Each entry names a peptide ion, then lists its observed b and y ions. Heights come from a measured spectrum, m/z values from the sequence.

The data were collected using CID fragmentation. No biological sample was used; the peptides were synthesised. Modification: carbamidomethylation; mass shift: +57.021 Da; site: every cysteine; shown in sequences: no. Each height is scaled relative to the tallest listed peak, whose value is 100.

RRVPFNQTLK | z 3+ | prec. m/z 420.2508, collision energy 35
999.5483/1 b8
946.5356/1 y8
898.5006/1 b7
847.4672/1 y7
770.4420/1 b6
750.4145/1 y6
656.3991/1 b5
603.3461/3 y5
556.8198/100 b9^2
509.3307/3 b4
500.2778/55 b8^2
489.3031/1 y4
473.7715/2 y8^2
449.7539/21 b7^2
424.2372/1 y7^2
385.7246/7 b6^2
361.2445/2 y3
328.7032/4 b5^2
313.2095/7 b2
302.1767/1 y5^2
260.1969/4 y2
255.1690/1 b4^2
245.1552/1 y4^2
206.6426/1 b3^2
157.1084/2 b2^2
147.1128/14 y1

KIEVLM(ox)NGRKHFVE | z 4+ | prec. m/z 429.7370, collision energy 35
986.5167/1 y8
901.4811/1 b8
872.4737/1 y7
844.4597/1 b7
815.4523/1 y6
794.4193/1 y13^2
737.8772/1 y12^2
735.4059/1 b12^2
730.4167/2 b6
673.3559/6 y11^2
659.3511/1 y5
623.8217/17 y10^2
593.3423/1 b10^2
583.3813/9 b5
567.2797/100 y9^2
531.2562/8 y4
529.9485/10 y13^3
529.2948/3 b9^2
493.7620/29 y8^2
492.2539/2 y12^3
490.6064/4 b12^3
470.2973/34 b4
451.2442/1 b8^2
449.2397/2 y11^3
441.5836/1 b11^3
436.7405/2 y7^2
422.7335/1 b7^2
416.2169/17 y10^3
408.2298/7 y6^2
395.8973/1 b10^3
394.1973/4 y3
378.5222/7 y9^3
371.2289/7 b3
365.7120/5 b6^2
353.1989/2 b9^3
330.1792/1 y5^2
329.5104/2 y8^3
292.1943/2 b5^2
291.4961/1 y7^3
266.1317/1 y4^2
247.1288/2 y2
242.1863/1 b2
186.1181/1 b3^2
148.0604/13 y1

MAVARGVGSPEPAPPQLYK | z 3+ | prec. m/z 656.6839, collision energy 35
1283.6631/1 y12
1226.6416/1 y11
1223.6201/2 b13
1139.6095/2 y10
1055.5303/40 b11
1042.5568/2 y9
926.4877/1 b10
919.0020/7 y18^2
913.5142/52 y8
911.4694/5 b18^2
883.4834/18 y17^2
833.9492/5 y16^2
829.4349/32 b9
816.4614/4 y7
798.4307/3 y15^2
773.3958/2 b16^2
745.4243/35 y6
742.4028/5 b8
720.3801/3 y14^2
709.3665/1 b15^2
691.8694/1 y13^2
685.3814/8 b7
648.3715/8 y5
642.3351/10 y12^2
613.8244/8 y11^2
612.3137/30 b13^2
586.3130/1 b6
576.7952/6 b12^2
570.3084/39 y10^2
551.3188/2 y4
529.2915/7 b5
528.2687/57 b11^2
521.7820/1 y9^2
463.7475/3 b10^2
457.2607/100 y8^2
423.2602/1 y3
415.2211/1 b9^2
373.2158/15 y6^2
373.1904/15 b4
343.1943/1 b7^2
310.1761/1 y2
302.1533/2 b3
276.1630/1 y4^2
265.1494/1 b5^2
212.1337/1 y3^2
203.0849/1 b2

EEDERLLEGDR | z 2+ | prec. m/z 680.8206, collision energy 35
1231.5913/1 y10
1186.5222/22 b10
1071.4952/1 b9
1014.4738/15 b8
885.4312/4 b7
858.4792/1 y7
772.3472/2 b6
702.3781/8 y6
659.2631/3 b5
616.2993/16 y10^2
589.2940/7 y5
551.7780/18 y9^2
503.1620/1 b4
494.2645/100 y8^2
476.2100/6 y4
443.2193/1 b7^2
429.7432/20 y7^2
374.1194/1 b3
347.1674/16 y3
330.1352/3 b5^2
295.1506/1 y5^2
290.1459/1 y2
259.0925/1 b2

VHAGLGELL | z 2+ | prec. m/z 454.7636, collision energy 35
809.4516/1 y8
777.4254/100 b8
672.3926/3 y7
664.3413/70 b7
601.3555/1 y6
544.3341/1 y5
535.2987/5 b6
478.2773/11 b5
405.2294/1 y8^2
389.2163/90 b8^2
374.2286/2 y3
365.1932/1 b4
332.6743/4 b7^2
308.1717/2 b3
268.1530/1 b6^2
245.1860/30 y2
237.1346/3 b2
183.1002/1 b4^2
132.1019/9 y1

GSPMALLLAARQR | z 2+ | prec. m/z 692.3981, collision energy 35
1239.7355/2 y11
1209.6772/50 b12
1142.6826/2 y10
1081.6187/40 b11
1011.6422/9 y9
940.6050/19 y8
925.5176/9 b10
854.4804/10 b9
827.5210/27 y7
783.4433/14 b8
714.4370/34 y6
670.3593/35 b7
663.8874/14 y12^2
620.3713/100 y11^2
601.3528/33 y5
557.2752/37 b6
541.3130/21 b11^2
530.3157/17 y4
506.3247/12 y9^2
459.2786/7 y3
444.1911/19 b5
414.2641/8 y7^2
373.1540/7 b4
357.7221/6 y6^2
303.1775/20 y2
242.1135/3 b3

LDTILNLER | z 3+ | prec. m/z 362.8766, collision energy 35
670.3770/5 b6
556.3341/15 b5
531.2885/84 y4
487.2693/21 y8^2
443.2500/33 b4
429.7558/7 y7^2
417.2456/100 y3
379.2320/3 y6^2
330.1660/7 b3
322.6899/42 y5^2
304.1616/70 y2
266.1479/99 y4^2
229.1183/8 b2
209.1264/26 y3^2
175.1190/18 y1

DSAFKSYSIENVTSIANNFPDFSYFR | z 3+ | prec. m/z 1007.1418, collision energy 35
1941.9188/1 b18
1891.8973/1 y16
1777.8544/1 y15
1713.8330/4 b16
1678.7860/2 y14
1642.7959/5 b15
1577.7383/6 y13
1529.7118/7 b14
1490.7063/4 y12
1452.6956/3 y25^2
1442.6798/4 b13
1423.1532/10 b25^2
1377.6222/27 y11
1373.6610/8 y23^2
1349.6190/8 b24^2
1341.6321/17 b12
1306.5851/26 y10
1300.1268/5 y22^2
1268.0874/10 b23^2
1242.5637/5 b11
1236.0793/7 y21^2
1224.5713/23 b22^2
1192.5634/21 y20^2
1192.5422/21 y9
1151.0371/9 b21^2
1128.5208/6 b10
1093.5237/11 b20^2
1078.4993/37 y8
1067.5156/6 y18^2
1044.9973/50 b19^2
999.4782/11 b9
971.4631/60 b18^2
946.4523/21 y16^2
931.4308/100 y7
914.4416/17 b17^2
889.4308/18 y15^2
886.3941/11 b8
839.8966/9 y14^2
834.3781/9 y6
799.3621/12 b7
789.3728/10 y13^2
765.3596/13 b14^2
719.3511/9 y5
689.3148/6 y11^2
671.3197/22 b12^2
636.2988/5 b6
596.7747/4 y9^2
572.2827/25 y4
549.2667/4 b5
500.2427/5 b9^2
485.2507/7 y3
466.2191/6 y7^2
443.7007/3 b8^2
421.1718/1 b4
400.1847/2 b7^2
360.1792/3 y5^2
322.1874/3 y2
318.6530/3 b6^2
286.6450/1 y4^2

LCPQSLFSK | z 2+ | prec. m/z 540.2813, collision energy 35
966.4713/1 y8
933.4499/1 b8
846.4178/1 b7
806.4407/100 y7
709.3879/1 y6
699.3494/1 b6
586.2654/1 b5
581.3293/1 y5
499.2333/1 b4
494.2973/1 y4
483.7393/4 y8^2
403.7240/7 y7^2
381.2133/1 y3
371.1747/1 b3
355.1976/1 y6^2
291.1683/1 y5^2
274.1220/32 b2
234.1448/1 y2

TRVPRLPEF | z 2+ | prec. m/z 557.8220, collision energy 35
949.5578/4 b8
857.4880/46 y7
820.5152/4 b7
758.4196/47 y6
723.4624/6 b6
661.3668/3 y5
610.3784/7 b5
507.2982/13 y8^2
505.2657/13 y4
475.2825/100 b8^2
454.2773/4 b4
429.2476/2 y7^2
410.7612/5 b7^2
392.1816/26 y3
379.7134/2 y6^2
362.2348/10 b6^2
357.2245/10 b3
331.1870/1 y5^2
305.6928/34 b5^2
295.1288/5 y2
258.1561/18 b2
166.0863/6 y1